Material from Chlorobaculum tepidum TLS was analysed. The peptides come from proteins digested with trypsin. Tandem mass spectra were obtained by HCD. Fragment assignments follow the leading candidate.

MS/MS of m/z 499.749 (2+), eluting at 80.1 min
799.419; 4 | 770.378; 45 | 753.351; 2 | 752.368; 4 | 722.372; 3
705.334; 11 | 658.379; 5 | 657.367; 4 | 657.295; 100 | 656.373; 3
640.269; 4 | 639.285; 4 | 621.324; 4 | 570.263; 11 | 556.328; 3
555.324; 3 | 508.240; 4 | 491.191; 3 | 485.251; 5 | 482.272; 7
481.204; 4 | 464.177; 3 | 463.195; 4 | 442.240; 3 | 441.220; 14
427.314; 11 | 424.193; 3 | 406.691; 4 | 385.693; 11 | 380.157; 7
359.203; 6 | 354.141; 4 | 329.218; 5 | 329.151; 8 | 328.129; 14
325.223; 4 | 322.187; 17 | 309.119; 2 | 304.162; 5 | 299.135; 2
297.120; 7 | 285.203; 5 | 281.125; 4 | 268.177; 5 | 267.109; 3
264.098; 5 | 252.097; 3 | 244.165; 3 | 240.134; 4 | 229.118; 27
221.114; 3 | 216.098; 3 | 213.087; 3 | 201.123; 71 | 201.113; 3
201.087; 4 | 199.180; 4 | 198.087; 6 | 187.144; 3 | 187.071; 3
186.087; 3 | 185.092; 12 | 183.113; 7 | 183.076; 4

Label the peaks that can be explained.
304.162 is y2; 441.220 is y3; 570.263 is y4; 657.295 is y5; 329.151 is y5++; 770.378 is y6; 385.693 is y6++; 442.240 is y7++; 229.118 is b2; 424.193 is y3-NH3; 639.285 is y5-H2O; 640.269 is y5-NH3; 752.368 is y6-H2O; 753.351 is y6-NH3; 201.123 is a2; 267.109 is int EH; 354.141 is int SEH

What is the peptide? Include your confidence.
{"DLISEHER": "99%"}

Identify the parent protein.
Uncharacterized protein (CT0398, Q8KFC9), residues 154 to 161.

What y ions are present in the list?
y2, y3, y4, y5, y6 and y7.